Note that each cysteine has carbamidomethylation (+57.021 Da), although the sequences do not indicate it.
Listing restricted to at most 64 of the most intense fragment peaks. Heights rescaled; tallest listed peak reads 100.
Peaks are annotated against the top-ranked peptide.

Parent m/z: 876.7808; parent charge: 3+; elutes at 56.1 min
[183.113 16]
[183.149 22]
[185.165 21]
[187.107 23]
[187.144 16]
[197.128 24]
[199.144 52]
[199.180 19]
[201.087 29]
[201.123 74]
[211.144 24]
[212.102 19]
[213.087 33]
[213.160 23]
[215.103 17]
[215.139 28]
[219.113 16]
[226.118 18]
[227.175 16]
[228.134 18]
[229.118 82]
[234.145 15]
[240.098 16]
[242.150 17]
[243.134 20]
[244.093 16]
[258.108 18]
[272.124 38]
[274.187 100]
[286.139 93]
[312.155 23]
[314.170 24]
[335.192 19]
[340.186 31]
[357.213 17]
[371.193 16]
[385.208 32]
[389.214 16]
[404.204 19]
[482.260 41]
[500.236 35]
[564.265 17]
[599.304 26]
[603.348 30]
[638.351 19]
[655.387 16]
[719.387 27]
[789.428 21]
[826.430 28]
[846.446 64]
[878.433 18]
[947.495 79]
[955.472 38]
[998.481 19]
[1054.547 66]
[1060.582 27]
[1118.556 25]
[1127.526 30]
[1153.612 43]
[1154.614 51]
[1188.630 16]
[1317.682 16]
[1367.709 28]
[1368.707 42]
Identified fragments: y(2)+ at 274.19 | VGE internal at 286.14 | y(8)+ at 947.50 | y(7)+ at 846.45 | b(2)+ at 199.14 | VVGE internal at 385.21 | y(5)+ at 603.35 | b(11)+ at 1127.53 | y(9)+ at 1060.58 | b(6)+ at 599.30 | ELA internal at 314.17 | y(6)+ at 789.43 | b(10)+ at 998.48 | y(10)+ at 1188.63 | EQL internal at 371.19 | y(11)+ at 1317.68 | y(3)+ at 389.21
Best hit: VVVGEDGENVELAEQLTGWTIDVR
How sure: 0.99
Lower-ranked matches: none in contention
Mods: none; Molecular formula: C114H182N30O41; Theoretical neutral mass: 2627.3079 Da; Mass error: +4.8 ppm; Backbone bonds with an ion: 13 of 23; Organism: Coprothermobacter proteolyticus; Neutral mass: 2627.321 Da; Order not fixed by the main ion series: V3-D6, G7-V10, L12-A13, T20-I21, V23-R24

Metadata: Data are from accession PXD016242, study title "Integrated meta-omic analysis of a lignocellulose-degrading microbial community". Proteolytic enzyme: trypsin. Which instrument and fragmentation? Q Exactive and HCD.